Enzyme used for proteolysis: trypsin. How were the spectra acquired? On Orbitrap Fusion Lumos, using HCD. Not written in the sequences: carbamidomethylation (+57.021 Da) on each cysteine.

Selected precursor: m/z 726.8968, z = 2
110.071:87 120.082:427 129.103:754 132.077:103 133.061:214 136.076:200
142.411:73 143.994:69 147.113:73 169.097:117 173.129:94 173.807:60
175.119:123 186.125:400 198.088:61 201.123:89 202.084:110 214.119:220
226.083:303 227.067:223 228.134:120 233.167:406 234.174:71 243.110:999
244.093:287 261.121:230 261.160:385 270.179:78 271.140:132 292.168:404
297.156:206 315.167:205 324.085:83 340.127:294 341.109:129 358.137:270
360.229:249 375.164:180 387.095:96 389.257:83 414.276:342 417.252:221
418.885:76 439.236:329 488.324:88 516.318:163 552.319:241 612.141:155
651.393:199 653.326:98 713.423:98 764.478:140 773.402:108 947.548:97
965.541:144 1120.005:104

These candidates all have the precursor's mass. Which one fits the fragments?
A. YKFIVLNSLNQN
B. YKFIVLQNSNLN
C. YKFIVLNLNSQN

The answer is A, YKFIVLNSLNQN. Count of matched b and y ions: 9 for A, 6 for B and 7 for C.

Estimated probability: 99%
Interpreted peaks:
ion	m/z
imm. F	120.08
y1	133.06
imm. Y	136.08
y2-H2O	243.11
y2-NH3	244.09
y2	261.12
b2	292.17
int LNS-H2O	297.16
int LNS	315.17
y3-NH3	358.14
int FIV	360.23
y3	375.16
int KFI	389.26
b3	439.24
int KFIV	488.32
b4	552.32
b5	651.39
b6	764.48
b8-H2O	947.55
b8	965.54